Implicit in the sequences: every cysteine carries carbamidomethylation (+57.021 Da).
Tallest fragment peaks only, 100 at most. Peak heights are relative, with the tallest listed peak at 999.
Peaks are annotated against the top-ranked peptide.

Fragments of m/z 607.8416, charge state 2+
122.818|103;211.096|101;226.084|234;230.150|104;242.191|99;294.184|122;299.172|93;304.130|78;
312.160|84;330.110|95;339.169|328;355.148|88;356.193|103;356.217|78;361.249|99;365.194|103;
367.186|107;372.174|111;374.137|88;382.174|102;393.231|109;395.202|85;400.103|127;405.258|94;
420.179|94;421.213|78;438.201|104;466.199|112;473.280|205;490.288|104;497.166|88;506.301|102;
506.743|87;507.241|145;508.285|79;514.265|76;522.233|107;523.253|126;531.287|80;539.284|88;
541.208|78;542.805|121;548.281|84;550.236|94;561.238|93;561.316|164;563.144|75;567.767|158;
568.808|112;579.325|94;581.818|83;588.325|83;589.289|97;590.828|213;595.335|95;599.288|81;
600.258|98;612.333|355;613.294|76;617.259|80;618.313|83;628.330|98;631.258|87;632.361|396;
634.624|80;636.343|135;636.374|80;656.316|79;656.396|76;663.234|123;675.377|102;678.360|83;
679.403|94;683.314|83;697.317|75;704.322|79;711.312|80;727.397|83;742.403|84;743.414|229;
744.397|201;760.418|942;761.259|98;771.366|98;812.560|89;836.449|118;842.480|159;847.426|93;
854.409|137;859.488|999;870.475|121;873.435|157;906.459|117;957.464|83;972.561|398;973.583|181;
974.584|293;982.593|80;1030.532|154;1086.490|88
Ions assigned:
- y(3), 361.249
- y(4), 490.288
- y(5), 561.316
- y(6), 632.361
- y(7), 760.418
- y(8), 859.488
- y(9), 972.561
- b(3), 356.193
- y(2)-H2O, 230.150
- y(7)-H2O, 742.403
- b(2)-NH3, 226.084
- b(3)-NH3, 339.169
- b(6)-H2O, 636.343
- int(VQA), 299.172
Shortlist:
1. NQLVQAAELTK: 0.99
Modified residues: none | Elemental formula: C52H91N15O18 | Mass error: +1.6 ppm | Intensity explained: 31% | Bonds covered: 7 of 10 | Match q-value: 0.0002 | Protein match: Glia maturation factor (gmfg, A0A8D0DED5) | Position in protein: 109-119 | Observed mass: 1213.669 Da

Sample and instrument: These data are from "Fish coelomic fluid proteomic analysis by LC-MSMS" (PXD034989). Digestion was done with trypsin. Acquired on timsTOF Pro.